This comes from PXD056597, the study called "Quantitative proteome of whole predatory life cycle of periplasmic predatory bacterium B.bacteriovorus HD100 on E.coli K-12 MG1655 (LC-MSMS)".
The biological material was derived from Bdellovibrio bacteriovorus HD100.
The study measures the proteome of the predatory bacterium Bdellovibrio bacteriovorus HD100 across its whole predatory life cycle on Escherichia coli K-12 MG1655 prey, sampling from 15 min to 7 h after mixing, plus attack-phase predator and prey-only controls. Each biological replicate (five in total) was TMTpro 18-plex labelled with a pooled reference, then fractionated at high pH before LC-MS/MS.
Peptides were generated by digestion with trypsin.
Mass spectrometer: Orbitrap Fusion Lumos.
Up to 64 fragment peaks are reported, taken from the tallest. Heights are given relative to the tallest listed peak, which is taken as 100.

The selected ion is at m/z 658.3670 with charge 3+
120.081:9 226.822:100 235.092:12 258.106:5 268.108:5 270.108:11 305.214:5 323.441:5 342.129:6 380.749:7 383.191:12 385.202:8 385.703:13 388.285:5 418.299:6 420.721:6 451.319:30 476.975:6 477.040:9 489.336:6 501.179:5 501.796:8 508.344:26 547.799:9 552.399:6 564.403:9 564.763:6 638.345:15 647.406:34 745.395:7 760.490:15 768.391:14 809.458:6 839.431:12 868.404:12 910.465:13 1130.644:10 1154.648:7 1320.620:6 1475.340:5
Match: (+304.21)-IASAIANGQIPDGLLSE, 90%
PTMs: a TMTpro tag on the N-terminus
Elemental formula: C80[13C]7H146N20[15N]2O29
Monoisotopic mass: 1972.0802 Da
Cleavages seen: 6 of 16
Precursor neutral mass: 1972.079 Da
Order not shown by the fragments: S3-A4, A6-Q9, I10-L15, S16-E17
Labelled peaks:
120.081 9 ?
226.822 100 ?
235.092 12 y2
258.106 5 ?
268.108 5 ?
270.108 11 ?
305.214 5 whole tag
323.441 5 ?
342.129 6 ?
380.749 7 ?
383.191 12 ?
385.202 8 ?
385.703 13 ?
388.285 5 ?
418.299 6 b1
420.721 6 ?
451.319 30 ?
476.975 6 ?
477.040 9 ?
489.336 6 b2
501.179 5 ?
501.796 8 ?
508.344 26 ?
547.799 9 ?
552.399 6 ?
564.403 9 ?
564.763 6 ?
638.345 15 ?
647.406 34 b4
745.395 7 ?
760.490 15 b5
768.391 14 ?
809.458 6 ?
839.431 12 ?
868.404 12 ?
910.465 13 ?
1130.644 10 b9
1154.648 7 ?
1320.620 6 ?
1475.340 5 ?